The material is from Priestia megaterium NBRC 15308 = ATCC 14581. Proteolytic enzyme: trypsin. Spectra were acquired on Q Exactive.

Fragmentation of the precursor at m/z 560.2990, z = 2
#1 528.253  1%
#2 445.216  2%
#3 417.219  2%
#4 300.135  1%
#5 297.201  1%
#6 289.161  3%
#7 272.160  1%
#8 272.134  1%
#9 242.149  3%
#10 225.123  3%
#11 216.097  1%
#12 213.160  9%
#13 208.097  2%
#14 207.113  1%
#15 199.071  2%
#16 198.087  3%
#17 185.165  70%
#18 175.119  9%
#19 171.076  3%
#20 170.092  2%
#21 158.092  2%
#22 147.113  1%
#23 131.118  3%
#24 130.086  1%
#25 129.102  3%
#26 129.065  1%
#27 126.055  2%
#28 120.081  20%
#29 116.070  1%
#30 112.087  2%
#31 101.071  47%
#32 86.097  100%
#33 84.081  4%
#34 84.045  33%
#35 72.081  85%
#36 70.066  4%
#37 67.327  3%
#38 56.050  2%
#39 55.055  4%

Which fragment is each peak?
175.119,y1 +R
289.161,y2 +N
417.219,y3 +Q
213.160,b2 +VL
158.092,y1-NH3
272.134,y2-NH3
528.253,y4-NH3
445.216,y7-H2O^2
185.165,a2
198.087,int(QS-H2O)
216.097,int(QS)
242.149,int(LQ)
72.081,immonium V
84.045,immonium Q-NH3
86.097,immonium L/I
101.071,immonium Q
112.087,immonium R-NH3
120.081,immonium F

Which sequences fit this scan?
VLQSFQQNR (good)

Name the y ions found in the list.
y1, y2 and y3.

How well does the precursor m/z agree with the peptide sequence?
Using the theoretical m/z of 560.2989, one obtains an error of +0.2 ppm.

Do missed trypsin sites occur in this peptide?
No missed cleavages.

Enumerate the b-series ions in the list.
b2.